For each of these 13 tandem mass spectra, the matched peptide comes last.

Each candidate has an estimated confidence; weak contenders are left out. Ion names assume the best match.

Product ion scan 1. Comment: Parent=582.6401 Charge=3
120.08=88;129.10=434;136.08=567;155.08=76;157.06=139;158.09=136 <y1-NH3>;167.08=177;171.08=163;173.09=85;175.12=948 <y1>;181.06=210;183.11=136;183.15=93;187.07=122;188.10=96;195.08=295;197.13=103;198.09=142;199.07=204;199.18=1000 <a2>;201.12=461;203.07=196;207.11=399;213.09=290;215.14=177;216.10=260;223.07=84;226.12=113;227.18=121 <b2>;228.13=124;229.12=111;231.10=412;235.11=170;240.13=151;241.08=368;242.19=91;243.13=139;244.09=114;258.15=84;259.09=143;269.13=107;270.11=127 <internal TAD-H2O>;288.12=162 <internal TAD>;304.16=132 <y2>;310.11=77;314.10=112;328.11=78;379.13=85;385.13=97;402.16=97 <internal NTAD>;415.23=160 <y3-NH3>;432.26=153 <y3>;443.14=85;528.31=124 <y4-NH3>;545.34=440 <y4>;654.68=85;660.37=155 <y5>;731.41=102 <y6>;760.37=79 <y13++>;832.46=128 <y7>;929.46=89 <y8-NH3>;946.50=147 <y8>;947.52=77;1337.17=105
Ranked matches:
  LIEESDINTADIKER	very high
PTMs: none; Formula: C73H124N20O29

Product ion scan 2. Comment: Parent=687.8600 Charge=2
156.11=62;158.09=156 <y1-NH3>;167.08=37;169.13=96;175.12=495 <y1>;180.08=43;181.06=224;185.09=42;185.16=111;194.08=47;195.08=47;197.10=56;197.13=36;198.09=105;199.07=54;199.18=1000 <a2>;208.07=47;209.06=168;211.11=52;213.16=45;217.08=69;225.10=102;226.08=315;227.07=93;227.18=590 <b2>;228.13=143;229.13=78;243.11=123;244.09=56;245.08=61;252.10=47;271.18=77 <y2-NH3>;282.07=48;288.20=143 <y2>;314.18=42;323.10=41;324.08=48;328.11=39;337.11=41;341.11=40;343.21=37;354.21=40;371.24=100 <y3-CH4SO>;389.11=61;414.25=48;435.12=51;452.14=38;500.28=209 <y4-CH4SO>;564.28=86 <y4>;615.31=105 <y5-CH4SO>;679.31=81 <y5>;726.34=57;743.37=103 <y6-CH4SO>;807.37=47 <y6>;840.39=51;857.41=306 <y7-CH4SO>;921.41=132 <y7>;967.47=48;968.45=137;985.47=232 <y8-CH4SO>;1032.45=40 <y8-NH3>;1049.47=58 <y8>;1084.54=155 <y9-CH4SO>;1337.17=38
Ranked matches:
  LLVQNQDEM(ox)LR	very high
PTMs: oxidation on M9; Formula: C57H99N17O20S

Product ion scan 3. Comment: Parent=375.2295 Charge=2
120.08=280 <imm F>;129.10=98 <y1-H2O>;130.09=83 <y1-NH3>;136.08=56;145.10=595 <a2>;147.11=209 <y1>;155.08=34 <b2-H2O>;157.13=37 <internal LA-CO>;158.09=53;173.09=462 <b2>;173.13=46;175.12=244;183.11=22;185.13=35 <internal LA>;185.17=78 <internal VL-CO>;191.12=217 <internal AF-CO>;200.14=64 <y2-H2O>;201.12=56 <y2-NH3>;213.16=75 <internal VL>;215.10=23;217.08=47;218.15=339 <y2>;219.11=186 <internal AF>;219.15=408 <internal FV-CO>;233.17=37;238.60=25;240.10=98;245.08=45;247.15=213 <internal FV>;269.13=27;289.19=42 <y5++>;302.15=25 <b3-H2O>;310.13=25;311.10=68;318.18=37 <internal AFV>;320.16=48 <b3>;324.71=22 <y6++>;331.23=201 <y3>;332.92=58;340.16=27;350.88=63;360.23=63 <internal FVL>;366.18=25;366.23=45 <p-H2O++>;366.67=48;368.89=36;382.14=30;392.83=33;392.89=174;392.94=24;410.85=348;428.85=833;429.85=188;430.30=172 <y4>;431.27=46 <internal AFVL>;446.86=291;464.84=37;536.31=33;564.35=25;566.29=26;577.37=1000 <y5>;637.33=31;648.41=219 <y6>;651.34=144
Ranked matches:
  TAFVLAK	very high
PTMs: none; Formula: C36H60N8O9

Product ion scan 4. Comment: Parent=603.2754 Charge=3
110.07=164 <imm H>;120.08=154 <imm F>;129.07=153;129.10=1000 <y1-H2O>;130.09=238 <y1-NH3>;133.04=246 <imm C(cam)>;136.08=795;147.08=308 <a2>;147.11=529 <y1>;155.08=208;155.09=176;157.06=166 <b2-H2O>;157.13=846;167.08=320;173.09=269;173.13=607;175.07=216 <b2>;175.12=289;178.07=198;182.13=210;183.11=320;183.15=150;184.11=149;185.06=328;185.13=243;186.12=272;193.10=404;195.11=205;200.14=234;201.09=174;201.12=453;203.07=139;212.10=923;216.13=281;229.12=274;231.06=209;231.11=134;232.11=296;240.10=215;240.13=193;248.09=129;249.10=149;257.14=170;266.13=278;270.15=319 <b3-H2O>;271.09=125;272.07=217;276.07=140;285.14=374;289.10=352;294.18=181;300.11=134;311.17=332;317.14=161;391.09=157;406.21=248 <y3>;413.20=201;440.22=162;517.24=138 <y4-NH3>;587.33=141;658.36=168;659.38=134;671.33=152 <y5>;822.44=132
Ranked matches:
  SSIAIDDC(cam)QFHQC(cam)VK	high
PTMs: carbamidomethylation on C8 and carbamidomethylation on C13; Formula: C75H118N22O26S2

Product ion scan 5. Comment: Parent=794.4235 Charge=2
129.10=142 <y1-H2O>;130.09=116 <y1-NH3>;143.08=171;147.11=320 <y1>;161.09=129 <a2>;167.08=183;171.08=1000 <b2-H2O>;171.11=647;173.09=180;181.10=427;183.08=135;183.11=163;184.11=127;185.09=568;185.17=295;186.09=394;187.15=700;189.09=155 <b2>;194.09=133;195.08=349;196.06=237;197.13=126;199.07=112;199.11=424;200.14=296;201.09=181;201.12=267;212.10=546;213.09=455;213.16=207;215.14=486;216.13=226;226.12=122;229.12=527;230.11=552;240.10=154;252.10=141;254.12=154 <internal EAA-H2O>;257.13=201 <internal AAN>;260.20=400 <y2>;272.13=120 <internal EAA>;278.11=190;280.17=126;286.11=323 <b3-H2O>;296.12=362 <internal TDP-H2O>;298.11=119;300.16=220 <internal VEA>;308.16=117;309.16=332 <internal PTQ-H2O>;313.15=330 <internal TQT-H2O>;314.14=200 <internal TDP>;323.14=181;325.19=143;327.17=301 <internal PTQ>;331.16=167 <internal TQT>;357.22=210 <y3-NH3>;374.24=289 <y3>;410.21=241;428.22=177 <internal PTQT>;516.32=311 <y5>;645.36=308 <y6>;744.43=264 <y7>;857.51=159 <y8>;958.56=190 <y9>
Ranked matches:
  STDPTQTLVEAANLK	very high
PTMs: none; Formula: C67H114N18O26

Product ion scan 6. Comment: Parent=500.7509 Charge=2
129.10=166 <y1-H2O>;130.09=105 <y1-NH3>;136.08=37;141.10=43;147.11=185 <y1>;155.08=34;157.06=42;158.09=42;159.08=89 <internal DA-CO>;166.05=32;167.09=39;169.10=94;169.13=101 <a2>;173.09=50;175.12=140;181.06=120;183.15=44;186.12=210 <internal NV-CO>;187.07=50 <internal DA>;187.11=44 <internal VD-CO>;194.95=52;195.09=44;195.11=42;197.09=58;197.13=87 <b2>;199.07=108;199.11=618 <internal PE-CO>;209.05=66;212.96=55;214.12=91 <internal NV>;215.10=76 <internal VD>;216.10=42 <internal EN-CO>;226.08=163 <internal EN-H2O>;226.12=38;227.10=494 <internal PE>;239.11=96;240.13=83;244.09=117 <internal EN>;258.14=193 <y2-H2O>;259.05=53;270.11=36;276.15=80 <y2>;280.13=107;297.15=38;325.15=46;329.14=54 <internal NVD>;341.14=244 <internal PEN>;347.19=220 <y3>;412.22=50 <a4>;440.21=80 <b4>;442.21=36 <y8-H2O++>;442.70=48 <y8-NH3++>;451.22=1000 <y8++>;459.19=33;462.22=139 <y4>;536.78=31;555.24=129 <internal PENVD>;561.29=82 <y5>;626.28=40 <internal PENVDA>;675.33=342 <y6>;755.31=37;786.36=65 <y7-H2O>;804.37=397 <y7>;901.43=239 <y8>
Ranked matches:
  VPENVDAEK	very high
PTMs: none; Formula: C42H69N11O17

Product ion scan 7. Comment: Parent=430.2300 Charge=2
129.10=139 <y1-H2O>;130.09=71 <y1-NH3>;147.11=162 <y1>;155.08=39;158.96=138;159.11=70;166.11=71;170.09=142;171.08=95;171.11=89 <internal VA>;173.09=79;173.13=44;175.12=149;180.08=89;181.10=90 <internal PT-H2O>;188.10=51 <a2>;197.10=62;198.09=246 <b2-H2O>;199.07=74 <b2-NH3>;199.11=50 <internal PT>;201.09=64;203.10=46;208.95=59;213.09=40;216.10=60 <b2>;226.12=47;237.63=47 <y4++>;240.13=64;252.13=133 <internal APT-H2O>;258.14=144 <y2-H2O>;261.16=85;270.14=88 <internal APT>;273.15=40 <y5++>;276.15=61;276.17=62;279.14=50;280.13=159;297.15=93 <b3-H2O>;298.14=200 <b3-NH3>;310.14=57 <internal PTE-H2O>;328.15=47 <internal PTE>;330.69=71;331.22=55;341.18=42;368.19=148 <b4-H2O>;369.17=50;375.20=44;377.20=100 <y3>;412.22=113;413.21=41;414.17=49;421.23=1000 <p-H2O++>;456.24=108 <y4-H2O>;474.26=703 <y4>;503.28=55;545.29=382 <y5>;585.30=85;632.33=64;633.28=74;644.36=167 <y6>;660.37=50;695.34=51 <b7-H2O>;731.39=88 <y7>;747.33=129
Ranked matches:
  QSVAPTEK	very high
PTMs: none; Formula: C36H62N10O14

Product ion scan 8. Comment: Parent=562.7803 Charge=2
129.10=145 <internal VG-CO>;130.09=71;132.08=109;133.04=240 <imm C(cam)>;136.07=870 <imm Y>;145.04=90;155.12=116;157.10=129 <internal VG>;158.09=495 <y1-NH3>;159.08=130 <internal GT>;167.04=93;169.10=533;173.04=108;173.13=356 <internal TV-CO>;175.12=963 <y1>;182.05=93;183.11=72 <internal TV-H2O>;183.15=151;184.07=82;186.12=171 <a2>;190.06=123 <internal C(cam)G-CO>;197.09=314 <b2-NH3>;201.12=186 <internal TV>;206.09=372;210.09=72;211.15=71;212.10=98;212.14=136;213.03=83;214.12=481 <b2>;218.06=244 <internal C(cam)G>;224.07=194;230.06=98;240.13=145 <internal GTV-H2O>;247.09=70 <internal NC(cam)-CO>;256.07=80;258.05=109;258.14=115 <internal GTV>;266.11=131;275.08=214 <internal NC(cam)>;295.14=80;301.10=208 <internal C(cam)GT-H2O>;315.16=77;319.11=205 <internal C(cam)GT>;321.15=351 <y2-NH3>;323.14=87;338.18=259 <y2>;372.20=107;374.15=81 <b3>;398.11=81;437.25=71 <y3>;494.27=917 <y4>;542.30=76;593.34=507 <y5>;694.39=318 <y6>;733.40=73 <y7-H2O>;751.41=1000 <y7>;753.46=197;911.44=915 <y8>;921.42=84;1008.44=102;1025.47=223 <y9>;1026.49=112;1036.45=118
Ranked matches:
  VNC(cam)GTVGVYR	very high
PTMs: carbamidomethylation on C3; Formula: C47H77N15O15S

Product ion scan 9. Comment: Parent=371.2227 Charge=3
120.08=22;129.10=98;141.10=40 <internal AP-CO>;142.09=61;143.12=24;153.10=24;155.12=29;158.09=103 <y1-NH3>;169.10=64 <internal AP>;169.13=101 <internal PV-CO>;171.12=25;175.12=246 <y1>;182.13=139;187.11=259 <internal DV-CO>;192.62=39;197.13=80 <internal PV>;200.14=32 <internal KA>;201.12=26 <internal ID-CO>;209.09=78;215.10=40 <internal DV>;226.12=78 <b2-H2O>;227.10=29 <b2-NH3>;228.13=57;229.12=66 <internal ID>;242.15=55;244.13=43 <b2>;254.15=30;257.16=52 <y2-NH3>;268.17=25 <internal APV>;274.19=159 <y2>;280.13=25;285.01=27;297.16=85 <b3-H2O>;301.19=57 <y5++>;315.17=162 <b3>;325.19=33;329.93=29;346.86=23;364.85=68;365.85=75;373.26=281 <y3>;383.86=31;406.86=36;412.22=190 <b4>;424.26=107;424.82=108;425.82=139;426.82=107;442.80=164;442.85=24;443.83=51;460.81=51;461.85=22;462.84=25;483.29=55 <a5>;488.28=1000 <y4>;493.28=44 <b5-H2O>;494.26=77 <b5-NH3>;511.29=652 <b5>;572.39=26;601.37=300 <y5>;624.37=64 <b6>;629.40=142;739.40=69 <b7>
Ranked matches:
  DKAPVIDVVR	very high
PTMs: none; Formula: C49H86N14O15

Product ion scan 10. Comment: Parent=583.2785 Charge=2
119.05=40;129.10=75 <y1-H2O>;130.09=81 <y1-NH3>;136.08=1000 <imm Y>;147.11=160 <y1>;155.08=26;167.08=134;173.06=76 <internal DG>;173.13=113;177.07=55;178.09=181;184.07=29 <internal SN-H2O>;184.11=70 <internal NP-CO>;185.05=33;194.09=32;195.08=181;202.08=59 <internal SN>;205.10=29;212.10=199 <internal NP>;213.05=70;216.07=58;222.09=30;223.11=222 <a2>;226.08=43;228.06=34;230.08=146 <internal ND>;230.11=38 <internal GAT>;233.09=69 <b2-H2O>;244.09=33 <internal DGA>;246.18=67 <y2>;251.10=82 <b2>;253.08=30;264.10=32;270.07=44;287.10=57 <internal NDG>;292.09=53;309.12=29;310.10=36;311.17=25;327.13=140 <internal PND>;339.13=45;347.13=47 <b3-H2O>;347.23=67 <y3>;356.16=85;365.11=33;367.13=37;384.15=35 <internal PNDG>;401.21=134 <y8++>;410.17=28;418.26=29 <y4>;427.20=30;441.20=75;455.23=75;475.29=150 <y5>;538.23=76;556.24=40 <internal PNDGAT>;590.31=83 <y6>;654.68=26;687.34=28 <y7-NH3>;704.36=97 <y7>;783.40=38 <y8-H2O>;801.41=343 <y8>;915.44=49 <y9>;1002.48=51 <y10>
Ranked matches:
  YSNPNDGATVK	very high
PTMs: none; Formula: C49H76N14O19

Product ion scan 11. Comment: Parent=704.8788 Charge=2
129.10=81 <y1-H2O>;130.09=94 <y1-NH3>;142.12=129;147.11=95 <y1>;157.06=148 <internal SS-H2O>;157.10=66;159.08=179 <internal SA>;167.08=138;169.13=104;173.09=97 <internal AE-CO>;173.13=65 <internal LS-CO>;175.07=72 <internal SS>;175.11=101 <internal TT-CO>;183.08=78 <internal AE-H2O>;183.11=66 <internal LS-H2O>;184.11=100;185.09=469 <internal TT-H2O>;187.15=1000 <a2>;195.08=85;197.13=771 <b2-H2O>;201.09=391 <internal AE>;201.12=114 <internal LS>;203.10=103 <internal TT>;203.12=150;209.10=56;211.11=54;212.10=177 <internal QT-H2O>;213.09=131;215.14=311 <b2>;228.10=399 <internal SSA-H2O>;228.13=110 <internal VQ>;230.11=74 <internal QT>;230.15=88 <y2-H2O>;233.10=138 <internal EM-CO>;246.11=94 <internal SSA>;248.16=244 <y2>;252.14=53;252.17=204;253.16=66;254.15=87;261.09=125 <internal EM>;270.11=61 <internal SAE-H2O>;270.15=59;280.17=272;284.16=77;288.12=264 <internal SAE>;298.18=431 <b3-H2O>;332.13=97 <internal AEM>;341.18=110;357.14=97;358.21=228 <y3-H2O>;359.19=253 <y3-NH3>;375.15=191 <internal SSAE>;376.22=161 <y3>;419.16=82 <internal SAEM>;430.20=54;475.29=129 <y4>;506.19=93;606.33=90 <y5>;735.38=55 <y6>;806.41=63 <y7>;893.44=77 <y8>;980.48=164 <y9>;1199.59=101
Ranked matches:
  ITTLSSAEMVQTK	very high
PTMs: none; Formula: C59H105N15O22S

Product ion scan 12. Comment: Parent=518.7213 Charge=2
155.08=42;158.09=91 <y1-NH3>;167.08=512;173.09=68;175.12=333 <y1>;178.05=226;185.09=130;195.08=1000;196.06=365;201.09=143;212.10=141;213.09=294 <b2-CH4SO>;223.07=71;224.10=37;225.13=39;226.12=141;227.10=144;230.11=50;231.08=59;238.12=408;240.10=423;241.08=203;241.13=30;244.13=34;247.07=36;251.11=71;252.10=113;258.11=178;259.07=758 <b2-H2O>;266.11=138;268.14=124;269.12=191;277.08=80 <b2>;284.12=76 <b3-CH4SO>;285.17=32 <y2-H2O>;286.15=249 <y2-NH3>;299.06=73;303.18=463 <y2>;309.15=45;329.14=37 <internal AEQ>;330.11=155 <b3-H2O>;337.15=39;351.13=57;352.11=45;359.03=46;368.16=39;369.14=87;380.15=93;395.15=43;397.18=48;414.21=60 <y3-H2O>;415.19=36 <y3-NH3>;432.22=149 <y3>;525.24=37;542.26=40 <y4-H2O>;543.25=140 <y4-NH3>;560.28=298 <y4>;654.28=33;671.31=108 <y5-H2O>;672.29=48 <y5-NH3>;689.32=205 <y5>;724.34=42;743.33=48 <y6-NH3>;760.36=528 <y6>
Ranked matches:
  EM(ox)AEQEQR	very high
PTMs: oxidation on M2; Formula: C39H65N13O18S

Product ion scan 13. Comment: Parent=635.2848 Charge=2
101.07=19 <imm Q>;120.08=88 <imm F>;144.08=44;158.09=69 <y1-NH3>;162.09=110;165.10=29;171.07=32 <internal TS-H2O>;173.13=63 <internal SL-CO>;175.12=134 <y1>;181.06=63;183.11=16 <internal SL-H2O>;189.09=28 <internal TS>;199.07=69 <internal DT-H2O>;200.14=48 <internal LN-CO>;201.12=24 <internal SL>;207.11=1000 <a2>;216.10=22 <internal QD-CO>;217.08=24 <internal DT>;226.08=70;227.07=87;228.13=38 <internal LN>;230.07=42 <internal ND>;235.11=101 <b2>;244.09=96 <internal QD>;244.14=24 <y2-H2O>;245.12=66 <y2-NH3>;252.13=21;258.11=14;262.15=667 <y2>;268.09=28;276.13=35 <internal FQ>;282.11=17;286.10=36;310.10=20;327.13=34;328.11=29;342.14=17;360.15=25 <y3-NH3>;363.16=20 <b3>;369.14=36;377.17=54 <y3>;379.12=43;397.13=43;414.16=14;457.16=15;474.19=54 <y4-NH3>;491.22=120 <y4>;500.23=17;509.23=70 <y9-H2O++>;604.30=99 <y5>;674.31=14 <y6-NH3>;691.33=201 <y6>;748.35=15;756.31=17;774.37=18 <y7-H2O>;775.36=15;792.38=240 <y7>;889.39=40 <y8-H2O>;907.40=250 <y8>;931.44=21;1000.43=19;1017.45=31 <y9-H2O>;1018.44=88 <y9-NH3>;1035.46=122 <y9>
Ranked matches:
  SFQDTSLNDSR	very high
PTMs: none; Formula: C51H80N16O22

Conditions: The specimen is from Mytilus galloprovincialis. Experimental condition: material: digestive gland. Protease: trypsin. Mass spectrometer: LTQ Orbitrap Velos.